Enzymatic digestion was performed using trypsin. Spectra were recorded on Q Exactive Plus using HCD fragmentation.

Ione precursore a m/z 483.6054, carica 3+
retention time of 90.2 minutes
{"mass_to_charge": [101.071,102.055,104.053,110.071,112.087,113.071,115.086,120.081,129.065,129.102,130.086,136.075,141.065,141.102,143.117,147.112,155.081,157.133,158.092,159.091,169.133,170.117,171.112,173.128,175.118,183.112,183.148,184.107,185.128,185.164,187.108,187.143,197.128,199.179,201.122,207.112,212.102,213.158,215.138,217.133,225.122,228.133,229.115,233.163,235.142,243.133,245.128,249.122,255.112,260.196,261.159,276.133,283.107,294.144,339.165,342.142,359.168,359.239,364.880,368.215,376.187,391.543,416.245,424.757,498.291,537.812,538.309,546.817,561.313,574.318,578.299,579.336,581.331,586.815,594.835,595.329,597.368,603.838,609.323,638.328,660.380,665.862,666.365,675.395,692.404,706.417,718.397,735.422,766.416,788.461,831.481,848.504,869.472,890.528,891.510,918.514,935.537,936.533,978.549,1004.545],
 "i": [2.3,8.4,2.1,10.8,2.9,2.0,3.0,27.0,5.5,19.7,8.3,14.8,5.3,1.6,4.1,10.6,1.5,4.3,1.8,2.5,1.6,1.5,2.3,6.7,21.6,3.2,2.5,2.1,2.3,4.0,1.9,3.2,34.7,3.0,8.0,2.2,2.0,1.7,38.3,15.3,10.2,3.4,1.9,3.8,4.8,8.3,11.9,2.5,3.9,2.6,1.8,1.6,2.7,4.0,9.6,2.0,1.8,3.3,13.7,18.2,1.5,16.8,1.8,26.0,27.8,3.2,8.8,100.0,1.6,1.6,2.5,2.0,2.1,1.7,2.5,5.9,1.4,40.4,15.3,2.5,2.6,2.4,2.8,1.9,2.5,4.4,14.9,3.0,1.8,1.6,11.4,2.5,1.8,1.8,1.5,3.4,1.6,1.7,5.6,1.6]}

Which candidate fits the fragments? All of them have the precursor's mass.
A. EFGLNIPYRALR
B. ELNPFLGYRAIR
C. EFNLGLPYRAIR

Option B: ELNPFLGYRAIR.

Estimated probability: 99%
Fragment matches: y9++ = 546.817; y10++ = 603.838; a2 = 215.138; y8++ = 498.291; imm. F = 120.081; y7++ = 424.757; y1 = 175.118; y6++ = 368.215; int. PF-CO = 217.133; y6-NH3 = 718.397; imm. Y = 136.075; y9+++ = 364.880; int. PF = 245.128; y7-NH3 = 831.481; b2-H2O = 225.122; b3-H2O = 339.165; y9-NH3++ = 538.309; a1 = 102.055; b2 = 243.133; y10-NH3++ = 595.329; y8-NH3 = 978.549; int. AI-CO = 157.133; int. LG-CO = 143.117; int. FL-CO = 233.163; int. LN = 228.133; y3 = 359.239; y6 = 735.422; imm. R-NH3 = 112.087; y11++ = 660.380; y7 = 848.504; int. PFLGY = 578.299; int. AI = 185.128; int. LG = 171.112; int. NP-CO = 184.107; int. NP = 212.102; y7-NH3++ = 416.245; y1-NH3 = 158.092; int. FL = 261.159; int. NPF = 359.168